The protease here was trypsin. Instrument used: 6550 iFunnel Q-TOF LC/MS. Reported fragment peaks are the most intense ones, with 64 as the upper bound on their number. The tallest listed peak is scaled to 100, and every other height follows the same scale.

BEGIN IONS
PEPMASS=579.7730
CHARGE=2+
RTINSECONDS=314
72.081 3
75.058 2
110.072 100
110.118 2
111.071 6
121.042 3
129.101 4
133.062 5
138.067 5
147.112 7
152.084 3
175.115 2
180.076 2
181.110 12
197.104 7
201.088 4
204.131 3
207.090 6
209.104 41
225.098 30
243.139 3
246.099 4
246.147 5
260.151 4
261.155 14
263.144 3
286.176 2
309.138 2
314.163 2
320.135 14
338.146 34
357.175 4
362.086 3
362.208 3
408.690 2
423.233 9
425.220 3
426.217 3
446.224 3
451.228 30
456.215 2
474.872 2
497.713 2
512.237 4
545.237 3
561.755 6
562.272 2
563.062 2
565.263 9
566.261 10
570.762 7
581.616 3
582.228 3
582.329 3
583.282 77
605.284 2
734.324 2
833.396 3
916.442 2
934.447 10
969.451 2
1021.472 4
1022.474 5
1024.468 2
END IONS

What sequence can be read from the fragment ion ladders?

With m/z 579.7730 and charge 2+, the precursor has a neutral mass of 1157.531 Da.

y series, C-terminal residue first, counted from water plus a proton (19.018):
y1 147.112: +128.094 = K
y2 204.131: +57.019 = G
y3 261.155: +57.024 = G
y4 362.208: +101.053 = T
y6 605.284: +243.076 = a mass that would fit D + Q, or E + N
y7 734.324: +129.040 = E
y8 833.396: +99.072 = V
y9 934.447: +101.051 = T
y10 1021.472: +87.025 = S
Subtracting the last y ion from MH+: 137.07 = H

b ions read from the N-terminal end; the starting point is a proton (1.007):
b2 225.098: +224.091 = a mass that would fit H + S
b4 425.220: +200.122 = a mass that would fit L/I + S, or T + V

What the steps support is HSTVE{243.076}TGGK; they leave the rest open.

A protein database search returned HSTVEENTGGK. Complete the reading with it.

Gap 243.076 -> EN (243.086)
The peptide's calculated mass is 1157.531 Da.

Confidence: 0.99
Interpreted peaks:
| m/z | ion |
|---|---|
| 110.072 | imm(H) |
| 225.098 | b2+ |
| 261.155 | y3+ |
| 934.447 | y9+ |
| 197.104 | a2+ |
| 570.762 | p-H2O++ |
| 147.112 | y1+ |
| 207.090 | b2-H2O+ |
| 1022.474 | y10+ 13C |
| 1021.472 | y10+ |
| 129.101 | y1-H2O+ |
| 362.208 | y4+ |
| 204.131 | y2+ |
| 833.396 | y8+ |
| 72.081 | imm(V) |
| 425.220 | b4+ |
| 916.442 | y9-H2O+ |
| 408.690 | y8-NH3++ |
| 605.284 | y6+ |
| 497.713 | b10-H2O++ |
| 734.324 | y7+ |